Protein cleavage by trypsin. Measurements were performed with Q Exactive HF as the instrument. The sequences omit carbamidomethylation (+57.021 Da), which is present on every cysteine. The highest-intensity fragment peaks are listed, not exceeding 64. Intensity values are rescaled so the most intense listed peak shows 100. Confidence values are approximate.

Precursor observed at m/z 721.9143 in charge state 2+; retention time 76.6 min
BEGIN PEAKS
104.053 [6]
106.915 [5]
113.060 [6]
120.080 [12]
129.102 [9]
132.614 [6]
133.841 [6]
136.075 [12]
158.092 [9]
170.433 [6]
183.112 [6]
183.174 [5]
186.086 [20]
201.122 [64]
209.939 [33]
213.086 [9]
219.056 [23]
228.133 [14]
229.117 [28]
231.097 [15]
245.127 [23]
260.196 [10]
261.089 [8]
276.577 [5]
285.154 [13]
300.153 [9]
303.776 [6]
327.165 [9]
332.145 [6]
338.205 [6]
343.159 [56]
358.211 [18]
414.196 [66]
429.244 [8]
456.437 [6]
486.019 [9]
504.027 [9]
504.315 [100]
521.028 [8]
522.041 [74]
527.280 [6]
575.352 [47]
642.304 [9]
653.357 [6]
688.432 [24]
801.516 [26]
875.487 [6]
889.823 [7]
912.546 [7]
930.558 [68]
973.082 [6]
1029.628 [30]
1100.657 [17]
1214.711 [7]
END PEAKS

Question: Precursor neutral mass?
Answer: Mass (neutral) 1441.814 Da, computed as (m/z − 1.00728) × 2.

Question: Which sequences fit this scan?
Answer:
#1 DINAVEILAPFLK (secure)

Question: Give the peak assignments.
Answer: 120.080 = Imm-F, 129.102 = y1-18, 158.092 = int(NA-28), 186.086 = int(NA), 201.122 = a2, 228.133 = int(IN), 229.117 = b2, 245.127 = int(PF), 260.196 = y2, 285.154 = int(NAV), 300.153 = int(AVE), 343.159 = b3, 358.211 = int(PFL), 414.196 = b4, 429.244 = int(LAPF), 504.315 = y4, 575.352 = y5, 642.304 = b6, 688.432 = y6, 801.516 = y7, 912.546 = y8-18, 930.558 = y8, 1029.628 = y9, 1100.657 = y10, 1214.711 = y11

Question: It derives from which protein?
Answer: Uncharacterized protein LOC116308282 isoform X1 (LOC116308282, A0A6P8J9W9, Actinia tenebrosa), residues 613 to 625.